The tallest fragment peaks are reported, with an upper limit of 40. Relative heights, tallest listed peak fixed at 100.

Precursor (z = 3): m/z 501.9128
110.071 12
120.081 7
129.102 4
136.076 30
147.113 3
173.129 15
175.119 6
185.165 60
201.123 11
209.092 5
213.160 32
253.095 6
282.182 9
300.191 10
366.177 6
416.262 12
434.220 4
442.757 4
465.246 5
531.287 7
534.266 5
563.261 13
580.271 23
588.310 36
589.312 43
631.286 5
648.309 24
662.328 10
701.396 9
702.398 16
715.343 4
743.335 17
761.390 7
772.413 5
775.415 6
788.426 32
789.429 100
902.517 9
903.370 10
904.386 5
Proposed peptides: {"HDLVDYINSHYK": 0.99}
Formula: C68H98N18O21
Precursor error: +0.8 ppm
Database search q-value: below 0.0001
Stretches of unproven order: H1-D2, S9-Y11
Ions assigned: {"y1": 147.113, "y4": 534.266, "y5": 648.309, "y6": 761.390, "b2": 253.095, "b3": 366.177, "b4": 465.246, "b5": 580.271, "b6": 743.335, "y1-H2O": 129.102, "y5-NH3": 631.286, "a6": 715.343, "H immonium": 110.071, "Y immonium": 136.076}
Likely interfering peptide: VLSIGDGIAR (2+), giving y1 175.119, b2 213.160, b3 300.191, y4 416.262, y5 531.287, y6 588.310, y7 701.396, y8 788.426

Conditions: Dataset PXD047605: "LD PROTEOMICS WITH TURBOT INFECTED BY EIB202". The sample is from Scophthalmus maximus. Experimental condition: material: liver lipid droplets; time: 48 hours post-injection; treatment: PBS injection (control). Proteolysis: trypsin. The instrument in this experiment was Q Exactive HF; ions were fragmented by HCD.